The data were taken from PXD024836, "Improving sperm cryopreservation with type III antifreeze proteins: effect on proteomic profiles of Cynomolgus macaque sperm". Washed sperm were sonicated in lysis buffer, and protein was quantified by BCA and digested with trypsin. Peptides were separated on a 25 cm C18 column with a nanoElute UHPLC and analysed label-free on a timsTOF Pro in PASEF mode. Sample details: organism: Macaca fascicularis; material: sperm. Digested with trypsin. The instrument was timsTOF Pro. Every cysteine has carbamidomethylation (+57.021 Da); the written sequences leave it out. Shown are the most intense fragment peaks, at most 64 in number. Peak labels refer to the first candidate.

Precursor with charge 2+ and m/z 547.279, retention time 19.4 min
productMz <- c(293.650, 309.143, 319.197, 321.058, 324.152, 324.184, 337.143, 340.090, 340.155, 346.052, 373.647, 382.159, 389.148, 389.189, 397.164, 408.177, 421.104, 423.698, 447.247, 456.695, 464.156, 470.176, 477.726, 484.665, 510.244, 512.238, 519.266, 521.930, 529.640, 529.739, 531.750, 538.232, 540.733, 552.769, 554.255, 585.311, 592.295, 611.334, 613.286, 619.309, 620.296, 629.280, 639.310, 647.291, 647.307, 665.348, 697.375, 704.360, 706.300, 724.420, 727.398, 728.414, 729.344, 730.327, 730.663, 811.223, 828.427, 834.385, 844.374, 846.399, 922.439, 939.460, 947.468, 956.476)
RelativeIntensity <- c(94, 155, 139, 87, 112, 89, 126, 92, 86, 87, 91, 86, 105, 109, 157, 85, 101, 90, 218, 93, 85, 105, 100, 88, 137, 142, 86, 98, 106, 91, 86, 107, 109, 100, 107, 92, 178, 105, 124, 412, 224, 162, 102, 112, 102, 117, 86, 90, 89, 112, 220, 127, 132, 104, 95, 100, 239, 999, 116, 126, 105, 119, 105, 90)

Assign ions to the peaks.
319.20 -> y3; 447.25 -> y4; 828.43 -> y7; 956.48 -> y8; 397.16 -> b3; 510.24 -> b4; 647.31 -> b5; 324.15 -> b5++; 846.40 -> b7; 423.70 -> b7++; 947.47 -> b8; 939.46 -> y8-NH3; 629.28 -> b5-H2O; 619.31 -> a5

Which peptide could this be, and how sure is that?
HQMLHQATK, probability 99%

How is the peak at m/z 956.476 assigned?
Identity of m/z 956.476: y8 - the last 8 residues (QMLHQATK), charge 1+.

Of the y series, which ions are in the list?
y3, y4, y7 and y8.

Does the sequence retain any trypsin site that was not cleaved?
None present.